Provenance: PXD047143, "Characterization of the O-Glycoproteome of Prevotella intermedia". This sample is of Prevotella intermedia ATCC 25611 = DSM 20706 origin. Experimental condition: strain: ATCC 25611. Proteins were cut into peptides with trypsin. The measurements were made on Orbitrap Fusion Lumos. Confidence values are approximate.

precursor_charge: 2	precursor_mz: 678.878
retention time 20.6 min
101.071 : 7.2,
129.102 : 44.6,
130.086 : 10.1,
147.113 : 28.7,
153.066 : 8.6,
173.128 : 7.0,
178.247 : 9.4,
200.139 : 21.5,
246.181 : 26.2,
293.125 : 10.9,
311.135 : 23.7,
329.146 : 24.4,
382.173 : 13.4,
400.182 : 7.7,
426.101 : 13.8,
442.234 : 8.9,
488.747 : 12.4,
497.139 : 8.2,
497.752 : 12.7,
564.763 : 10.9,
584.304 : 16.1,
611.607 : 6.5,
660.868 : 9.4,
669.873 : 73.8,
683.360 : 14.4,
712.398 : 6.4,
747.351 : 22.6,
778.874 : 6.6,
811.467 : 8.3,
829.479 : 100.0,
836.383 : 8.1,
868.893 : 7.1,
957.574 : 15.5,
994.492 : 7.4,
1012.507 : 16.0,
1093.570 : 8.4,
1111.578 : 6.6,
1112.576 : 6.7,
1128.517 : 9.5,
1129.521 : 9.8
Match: [Acetyl]-AGTGAKPTASQVVK
Probability: 35%
Measured neutral mass: 1355.741 Da
Peak labels:
147.113 y1
246.181 y2
829.479 y8
957.574 y9
329.146 b4
400.182 b5
1012.507 b11
1111.578 b12
129.102 y1-H2O
130.086 y1-NH3
811.467 y8-H2O
153.066 b2-H2O
311.135 b4-H2O
382.173 b5-H2O
994.492 b11-H2O
497.752 b11-H2O^2
1093.570 b12-H2O
669.873 p-H2O^2
200.139 int(AK)
584.304 int(PTASQV)
101.071 Q immonium
1112.576 b12 13C